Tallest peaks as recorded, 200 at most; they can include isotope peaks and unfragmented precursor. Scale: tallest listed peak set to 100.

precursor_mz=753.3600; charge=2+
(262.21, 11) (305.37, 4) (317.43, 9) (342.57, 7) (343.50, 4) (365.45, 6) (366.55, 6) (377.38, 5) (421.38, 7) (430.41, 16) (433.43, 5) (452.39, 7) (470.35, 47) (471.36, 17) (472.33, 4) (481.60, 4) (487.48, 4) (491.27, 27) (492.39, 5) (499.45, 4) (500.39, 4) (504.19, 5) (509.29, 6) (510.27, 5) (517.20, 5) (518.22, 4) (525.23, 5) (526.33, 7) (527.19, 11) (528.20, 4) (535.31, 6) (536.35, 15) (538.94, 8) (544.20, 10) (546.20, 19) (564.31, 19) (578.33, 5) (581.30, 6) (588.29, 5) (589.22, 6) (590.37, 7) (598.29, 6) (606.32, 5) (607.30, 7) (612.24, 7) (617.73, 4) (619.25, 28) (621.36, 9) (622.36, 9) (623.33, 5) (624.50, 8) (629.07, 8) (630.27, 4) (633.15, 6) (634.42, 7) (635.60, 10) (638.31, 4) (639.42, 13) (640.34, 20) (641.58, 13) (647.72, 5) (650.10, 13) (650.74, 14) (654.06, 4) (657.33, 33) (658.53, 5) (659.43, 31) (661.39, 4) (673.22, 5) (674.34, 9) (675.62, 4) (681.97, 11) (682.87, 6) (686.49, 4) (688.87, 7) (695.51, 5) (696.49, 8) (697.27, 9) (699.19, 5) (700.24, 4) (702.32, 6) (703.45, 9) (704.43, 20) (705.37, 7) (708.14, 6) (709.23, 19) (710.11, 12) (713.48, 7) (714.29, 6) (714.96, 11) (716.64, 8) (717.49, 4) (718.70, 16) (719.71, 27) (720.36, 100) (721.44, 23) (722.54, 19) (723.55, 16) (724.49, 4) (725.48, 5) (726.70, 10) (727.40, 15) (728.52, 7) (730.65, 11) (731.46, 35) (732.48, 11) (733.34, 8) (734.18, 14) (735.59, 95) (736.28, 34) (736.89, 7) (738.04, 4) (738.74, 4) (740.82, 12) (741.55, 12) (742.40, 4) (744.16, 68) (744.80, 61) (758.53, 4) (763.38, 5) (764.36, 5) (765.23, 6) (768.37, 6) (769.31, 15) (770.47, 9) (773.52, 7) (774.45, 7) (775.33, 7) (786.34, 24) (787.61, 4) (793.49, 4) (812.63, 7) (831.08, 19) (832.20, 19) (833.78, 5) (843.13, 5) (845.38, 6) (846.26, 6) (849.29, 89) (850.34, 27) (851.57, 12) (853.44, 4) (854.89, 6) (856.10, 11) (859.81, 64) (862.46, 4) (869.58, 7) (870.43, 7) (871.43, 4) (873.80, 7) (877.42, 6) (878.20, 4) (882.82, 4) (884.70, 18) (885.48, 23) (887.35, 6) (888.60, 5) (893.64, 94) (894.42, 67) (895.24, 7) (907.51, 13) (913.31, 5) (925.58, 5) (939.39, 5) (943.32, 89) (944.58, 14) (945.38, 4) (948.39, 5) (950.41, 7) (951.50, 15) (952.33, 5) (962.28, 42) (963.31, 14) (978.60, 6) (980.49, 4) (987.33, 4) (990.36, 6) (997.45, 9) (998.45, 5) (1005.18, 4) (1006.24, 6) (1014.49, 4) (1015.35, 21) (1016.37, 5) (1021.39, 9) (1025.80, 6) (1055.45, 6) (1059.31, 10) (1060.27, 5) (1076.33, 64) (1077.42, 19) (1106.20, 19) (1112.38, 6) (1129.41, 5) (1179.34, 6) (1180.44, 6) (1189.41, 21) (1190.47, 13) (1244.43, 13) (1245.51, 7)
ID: STQLNLETQNDSR (99%)
PTMs: none
Calculated mass: 1504.7118 Da
Precursor error: -4.2 ppm
Matched intensity: 30%
Cleavages seen: 10 of 12
Protein's organism: Bemisia tabaci
Precursor neutral mass: 1504.705 Da
Peaks accounted for:
262.21 y2
491.27 y4
619.25 y5
720.36 y6
849.29 y7
962.28 y8
1076.33 y9
1189.41 y10
659.43 y11^2
544.20 b5
657.33 b6
786.34 b7
887.35 b8
1015.35 b9
1129.41 b10
1244.43 b11
527.19 b5-NH3
640.34 b6-NH3
768.37 b7-H2O
769.31 b7-NH3
997.45 b9-H2O
744.16 precursor-H2O^2
492.39 y4+i
528.20 b5-NH3+i
721.44 y6+i
770.47 b7-NH3+i
850.34 y7+i
963.31 y8+i
1016.37 b9+i
1077.42 y9+i
1190.47 y10+i
1245.51 b11+i

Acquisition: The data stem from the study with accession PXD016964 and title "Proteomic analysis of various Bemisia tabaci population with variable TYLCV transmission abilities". The sample was sourced from Bemisia tabaci. Recorded for this sample: material: whole adult insects; medium: cotton seedlings. The digest was prepared with trypsin. The experiment used LTQ Orbitrap Velos as its mass spectrometer. Fragment masses are of low resolution, good to about 0.5 m/z.